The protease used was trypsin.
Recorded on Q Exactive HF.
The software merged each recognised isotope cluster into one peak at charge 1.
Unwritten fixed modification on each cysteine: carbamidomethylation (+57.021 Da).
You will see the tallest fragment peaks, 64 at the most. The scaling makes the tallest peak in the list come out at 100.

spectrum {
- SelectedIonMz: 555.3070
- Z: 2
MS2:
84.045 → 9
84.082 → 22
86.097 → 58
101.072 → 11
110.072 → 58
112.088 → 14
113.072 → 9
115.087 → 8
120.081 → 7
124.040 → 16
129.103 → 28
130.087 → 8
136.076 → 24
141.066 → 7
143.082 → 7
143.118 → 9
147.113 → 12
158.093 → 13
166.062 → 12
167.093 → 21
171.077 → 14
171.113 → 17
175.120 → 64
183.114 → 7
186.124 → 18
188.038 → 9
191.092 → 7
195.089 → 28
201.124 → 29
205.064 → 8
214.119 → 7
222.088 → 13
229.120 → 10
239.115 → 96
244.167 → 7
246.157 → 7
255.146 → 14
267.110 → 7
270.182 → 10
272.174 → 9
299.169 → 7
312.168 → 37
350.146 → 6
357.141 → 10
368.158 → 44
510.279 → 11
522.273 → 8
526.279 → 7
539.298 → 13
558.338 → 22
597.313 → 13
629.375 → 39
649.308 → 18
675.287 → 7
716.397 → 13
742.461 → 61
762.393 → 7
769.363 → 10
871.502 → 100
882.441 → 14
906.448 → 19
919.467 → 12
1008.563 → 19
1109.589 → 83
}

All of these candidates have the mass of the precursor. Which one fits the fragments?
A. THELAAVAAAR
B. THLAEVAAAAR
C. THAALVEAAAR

Option A. Matched b and y ions: 9 for A, 6 for B and 5 for C.

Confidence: 99%
Explained peaks:
y9: 871.502
b2: 239.115
y1: 175.120
y8: 742.461
imm(L/I): 86.097
imm(H): 110.072
b3: 368.158
y7: 629.375
y6: 558.338
y10: 1008.563
internal-AV: 171.113
imm(R-NH3): 112.088
y1-NH3: 158.093
internal-AV-CO: 143.118
imm(E-H2O): 84.045
internal-AA-CO: 115.087
internal-AA: 143.082
internal-HE: 267.110
y2: 246.157
internal-AAA: 214.119
b3-H2O: 350.146